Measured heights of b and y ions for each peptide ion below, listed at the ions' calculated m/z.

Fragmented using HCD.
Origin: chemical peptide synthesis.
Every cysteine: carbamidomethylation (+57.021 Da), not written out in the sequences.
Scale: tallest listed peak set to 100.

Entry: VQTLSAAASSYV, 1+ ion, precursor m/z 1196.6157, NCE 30
228.134 84 b2
281.150 15 y2
329.182 100 b3
368.182 17 y3
442.266 28 b4
529.298 18 b5
600.335 43 b6
671.372 47 b7
742.409 46 b8

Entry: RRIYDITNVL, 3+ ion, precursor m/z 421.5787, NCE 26
132.102 19 y1
231.170 2 y2
352.696 11 b5^2
409.238 6 b6^2
459.761 9 b7^2
516.783 100 b8^2
566.317 19 b9^2
1032.558 3 b8

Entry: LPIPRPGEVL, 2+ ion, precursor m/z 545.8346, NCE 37
132.102 4 y1
211.144 26 b2
231.170 1 y2
324.228 1 b3
360.213 1 y3
384.224 1 y7^2
421.281 1 b4
430.753 1 b8^2
489.293 1 y9^2
514.287 5 y5
577.382 1 b5
670.388 2 y6
731.456 1 b7
767.441 100 y7
860.499 6 b8
880.525 16 y8
959.567 1 b9
977.578 15 y9

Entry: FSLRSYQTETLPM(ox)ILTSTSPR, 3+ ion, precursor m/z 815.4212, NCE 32
175.119 3 y1
235.108 2 b2
272.172 10 y2
359.204 9 y3
441.727 3 b7^2
460.251 10 y4
492.251 6 b8^2
504.293 4 b4
511.271 3 y9^2
547.283 28 y5
556.772 8 b9^2
559.797 100 y10^2
591.325 3 b5
607.296 13 b10^2
616.339 6 y11^2
648.331 67 y6
663.838 3 b11^2
754.388 8 b6
761.415 63 y7
874.499 51 y8
882.447 28 b7
983.495 12 b8
1021.535 12 y9
1112.537 20 b9
1118.587 84 y10
1213.585 32 b10
1231.672 3 y11
1326.669 66 b11
1332.719 2 y12

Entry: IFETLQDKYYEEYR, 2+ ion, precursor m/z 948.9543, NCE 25
175.119 14 y1
261.160 38 b2
338.182 87 y2
390.202 21 b3
467.225 35 y3
491.250 33 b4
596.267 21 y4
604.334 22 b5
647.291 7 y9^2
703.833 19 y10^2
732.393 17 b6
754.357 99 y11^2
759.331 52 y5
818.878 100 y12^2
847.420 29 b7
892.412 69 y13^2
922.394 71 y6
975.515 9 b8
1050.489 63 y7
1138.578 25 b9
1165.516 65 y8
1293.575 63 y9
1301.641 6 b10
1406.659 17 y10
1430.684 6 b11
1507.706 9 y11
1559.726 15 b12

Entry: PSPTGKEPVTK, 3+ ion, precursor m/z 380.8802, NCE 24
147.113 15 y1
185.092 45 b2
222.644 24 y4^2
248.160 27 y2
282.145 1 b3
284.658 4 b6^2
287.166 1 y5^2
347.229 5 y3
349.179 20 b7^2
351.213 2 y6^2
379.724 4 y7^2
383.193 4 b4
397.706 3 b8^2
430.248 10 y8^2
440.214 7 b5
444.282 48 y4
447.240 4 b9^2
478.774 100 y9^2
497.764 3 b10^2
522.290 60 y10^2
568.309 4 b6
573.324 9 y5
697.352 2 b7
701.419 1 y6
758.441 7 y7
859.488 5 y8
893.473 1 b9

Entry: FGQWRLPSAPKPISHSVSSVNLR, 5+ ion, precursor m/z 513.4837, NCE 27
175.119 8 y1
205.097 12 b2
288.203 8 y2
333.156 8 b3
338.172 9 b5^2
394.714 5 b6^2
402.246 42 y3
432.574 16 y12^3
499.773 11 y9^2
501.314 14 y4
507.623 48 y14^3
522.275 12 b9^2
543.289 8 y10^2
560.313 8 y16^3
568.311 14 b15^3
588.346 24 y5
592.664 30 y17^3
597.321 26 b16^3
599.831 6 y11^2
630.344 18 b17^3
630.358 18 y18^3
648.357 68 y12^2
659.355 11 b18^3
675.378 100 y6
712.404 11 y13^2
721.388 9 b20^3
774.447 14 y7
861.479 10 y8
1043.542 12 b9

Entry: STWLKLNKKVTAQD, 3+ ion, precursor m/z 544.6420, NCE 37
134.045 100 y1
189.087 65 b2
262.103 20 y2
375.166 21 b3
488.250 8 b4
550.335 7 b9^2
572.838 16 y10^2
629.380 14 y11^2
650.393 8 b11^2
661.352 11 y6
685.911 16 b12^2
722.420 21 y12^2
729.429 9 b6
1016.573 10 y9
1144.668 8 y10

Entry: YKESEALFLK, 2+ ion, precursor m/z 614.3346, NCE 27
147.113 17 y1
260.197 13 y2
292.166 54 b2
407.265 14 y3
411.206 1 b7^2
421.208 22 b3
484.740 1 b8^2
508.240 2 b4
520.349 5 y4
532.803 62 y9^2
541.282 1 b9^2
591.386 10 y5
637.283 3 b5
708.320 2 b6
720.429 6 y6
807.461 32 y7
821.404 5 b7
936.504 100 y8
968.472 8 b8
1064.599 4 y9
1081.556 6 b9

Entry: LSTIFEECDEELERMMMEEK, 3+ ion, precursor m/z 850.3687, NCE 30
147.113 22 y1
201.123 21 b2
276.155 18 y2
302.171 12 b3
405.198 5 y3
536.238 9 y4
663.299 4 y10^2
667.279 4 y5
727.820 11 y11^2
785.333 4 y12^2
865.349 23 y13^2
929.870 39 y14^2
954.421 4 y7
994.391 43 y15^2
1067.925 100 y16^2
1124.467 21 y17^2
1174.991 17 y18^2
1218.507 5 y19^2

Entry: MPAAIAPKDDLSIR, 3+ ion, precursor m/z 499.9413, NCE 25
175.119 1 y1
229.101 3 b2
288.203 1 y2
300.138 3 b3
359.690 1 y6^2
371.175 2 b4
375.235 2 y3
390.725 1 b8^2
423.738 1 y7^2
448.239 1 b9^2
472.264 9 y8^2
488.319 4 y4
505.752 1 b10^2
507.783 8 y9^2
555.296 2 b6
564.325 8 y10^2
599.843 15 y11^2
603.346 3 y5
635.362 36 y12^2
652.349 1 b7
683.888 100 y13^2
718.373 5 y6
846.468 1 y7
943.521 8 y8
1014.558 4 y9
1127.642 1 y10
1198.679 1 y11
1269.716 1 y12